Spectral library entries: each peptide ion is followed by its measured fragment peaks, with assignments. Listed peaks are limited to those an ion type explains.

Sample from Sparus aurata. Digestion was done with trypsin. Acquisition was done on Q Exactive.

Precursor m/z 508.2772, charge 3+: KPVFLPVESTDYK
  120.081 8% [imm. F]
  129.102 14% [y1-H2O+]
  130.086 9% [y1-NH3+]
  136.076 15% [imm. Y]
  147.113 16% [y1+]
  169.134 16% [PV-CO internal]
  197.128 12% [PV internal]
  307.213 7% [b3-H2O+]
  310.176 41% [y2+]
  325.223 11% [b3+]
  344.197 13% [PVF internal]
  425.202 5% [y3+]
  444.296 5% [a4+]
  472.292 26% [b4+]
  585.375 100% [b5+]
  613.281 18% [y5+]
  724.313 9% [y6-H2O+]
  742.325 27% [y6+]
  841.387 8% [y7+]
  938.442 5% [y8+]
ID confidence: 99%